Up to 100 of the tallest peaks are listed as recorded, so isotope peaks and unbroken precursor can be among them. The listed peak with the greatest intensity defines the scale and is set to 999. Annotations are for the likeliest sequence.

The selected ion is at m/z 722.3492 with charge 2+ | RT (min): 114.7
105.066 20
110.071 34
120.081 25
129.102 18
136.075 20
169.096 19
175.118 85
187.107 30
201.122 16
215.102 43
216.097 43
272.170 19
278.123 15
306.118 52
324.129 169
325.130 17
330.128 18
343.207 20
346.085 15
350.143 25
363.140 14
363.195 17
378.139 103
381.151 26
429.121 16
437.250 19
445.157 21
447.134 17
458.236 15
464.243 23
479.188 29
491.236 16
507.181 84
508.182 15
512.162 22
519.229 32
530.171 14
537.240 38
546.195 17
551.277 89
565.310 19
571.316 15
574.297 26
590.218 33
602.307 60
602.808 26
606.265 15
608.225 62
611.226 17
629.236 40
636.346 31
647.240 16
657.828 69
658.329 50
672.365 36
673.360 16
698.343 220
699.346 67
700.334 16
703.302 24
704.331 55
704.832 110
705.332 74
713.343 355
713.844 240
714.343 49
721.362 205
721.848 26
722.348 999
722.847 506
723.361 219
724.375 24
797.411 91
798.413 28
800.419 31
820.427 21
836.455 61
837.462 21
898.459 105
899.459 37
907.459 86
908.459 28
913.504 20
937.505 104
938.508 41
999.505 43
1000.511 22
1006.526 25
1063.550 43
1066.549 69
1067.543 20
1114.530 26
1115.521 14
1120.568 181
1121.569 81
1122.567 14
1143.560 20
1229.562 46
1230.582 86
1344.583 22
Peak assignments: 110.07 -> Imm-H | 120.08 -> Imm-F | 175.12 -> y1 | 306.12 -> b2-18 | 324.13 -> b2 | 325.13 -> b2 iso1 | 363.14 -> b3-18 | 381.15 -> b3 | 519.23 -> b5-18 | 537.24 -> b5 | 574.30 -> y6 | 606.27 -> b6-18 | 657.83 -> y13^2 | 658.33 -> y13^2 iso1 | 704.33 -> y7-17 | 713.34 -> p-18^2 | 713.84 -> p-18^2 iso1 | 714.34 -> p-18^2 iso2 | 722.35 -> p^2 | 722.85 -> p^2 iso1 | 820.43 -> y8 | 907.46 -> y9 | 908.46 -> y9 iso1 | 1006.53 -> y10 | 1063.55 -> y11 | 1120.57 -> y12 | 1121.57 -> y12 iso1 | 1122.57 -> y12 iso2
Candidate sequences: {"EH(cam)GGVSVFGGVGER": "70%"}
Measured neutral mass: 1442.684 Da

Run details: The sample: organism: Synechococcus; treatment: cyanophage infection. Protease for the digest: trypsin. Mass spectrometer: Q Exactive. Fragmentation method: HCD.